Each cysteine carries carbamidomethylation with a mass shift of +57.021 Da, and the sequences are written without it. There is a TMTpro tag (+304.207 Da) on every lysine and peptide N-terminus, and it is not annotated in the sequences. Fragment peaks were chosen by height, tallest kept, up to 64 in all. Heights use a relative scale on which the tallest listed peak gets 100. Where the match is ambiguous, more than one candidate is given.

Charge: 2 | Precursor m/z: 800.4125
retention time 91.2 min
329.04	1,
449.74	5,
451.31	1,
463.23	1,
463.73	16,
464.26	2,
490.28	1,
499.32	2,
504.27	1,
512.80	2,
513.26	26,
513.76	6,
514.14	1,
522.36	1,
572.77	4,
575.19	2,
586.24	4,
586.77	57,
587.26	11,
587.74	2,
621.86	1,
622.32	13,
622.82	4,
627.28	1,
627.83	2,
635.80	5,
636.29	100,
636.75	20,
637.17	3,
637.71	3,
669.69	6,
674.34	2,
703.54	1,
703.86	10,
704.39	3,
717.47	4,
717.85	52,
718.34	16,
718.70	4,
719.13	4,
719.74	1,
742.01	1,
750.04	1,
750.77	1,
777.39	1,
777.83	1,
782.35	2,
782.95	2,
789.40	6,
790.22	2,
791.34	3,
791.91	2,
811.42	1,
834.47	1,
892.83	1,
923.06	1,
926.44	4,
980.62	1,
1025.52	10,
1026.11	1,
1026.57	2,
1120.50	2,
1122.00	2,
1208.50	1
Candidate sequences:
1) SGPQDHVFVYF | almost certain, 99%
Mods: only the fixed ones
Error: +3.2 ppm
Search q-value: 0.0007
From protein: Legumain (LGMN, G7MZ11)
Organism: Macaca mulatta
Order not shown by the fragments: S1-D5, H6-V7
Fragment ions:
329.04	1 <unknown>,
449.74	5 <unknown>,
451.31	1 <unknown>,
463.23	1 <unknown>,
463.73	16 <y7++ or b6++>,
464.26	2 <unknown>,
490.28	1 <unknown>,
499.32	2 <unknown>,
504.27	1 <unknown>,
512.80	2 <unknown>,
513.26	26 <b7++>,
513.76	6 <unknown>,
514.14	1 <unknown>,
522.36	1 <unknown>,
572.77	4 <unknown>,
575.19	2 <y4>,
586.24	4 <unknown>,
586.77	57 <b8++>,
587.26	11 <unknown>,
587.74	2 <unknown>,
621.86	1 <unknown>,
622.32	13 <unknown>,
622.82	4 <unknown>,
627.28	1 <unknown>,
627.83	2 <unknown>,
635.80	5 <unknown>,
636.29	100 <b9++>,
636.75	20 <unknown>,
637.17	3 <unknown>,
637.71	3 <unknown>,
669.69	6 <unknown>,
674.34	2 <unknown>,
703.54	1 <unknown>,
703.86	10 <unknown>,
704.39	3 <unknown>,
717.47	4 <unknown>,
717.85	52 <b10++>,
718.34	16 <unknown>,
718.70	4 <unknown>,
719.13	4 <unknown>,
719.74	1 <unknown>,
742.01	1 <unknown>,
750.04	1 <unknown>,
750.77	1 <unknown>,
777.39	1 <unknown>,
777.83	1 <unknown>,
782.35	2 <unknown>,
782.95	2 <unknown>,
789.40	6 <b5>,
790.22	2 <b5 M+1>,
791.34	3 <precursor-H2O++>,
791.91	2 <unknown>,
811.42	1 <unknown>,
834.47	1 <unknown>,
892.83	1 <unknown>,
923.06	1 <unknown>,
926.44	4 <unknown>,
980.62	1 <unknown>,
1025.52	10 <b7>,
1026.11	1 <unknown>,
1026.57	2 <unknown>,
1120.50	2 <unknown>,
1122.00	2 <unknown>,
1208.50	1 <unknown>

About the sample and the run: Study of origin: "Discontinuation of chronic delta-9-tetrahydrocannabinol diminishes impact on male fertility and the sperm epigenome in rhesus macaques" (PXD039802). The sample was obtained from Macaca mulatta. Experimental condition: run type: fraction series; material: seminal fluid; mixed conditions: pre-THC, moderate THC, heavy THC and post-discontinuation samples plus pooled reference. Protease for the digest: trypsin. Spectra from Orbitrap Fusion. MS2 resolution: low (0.5 m/z tolerance).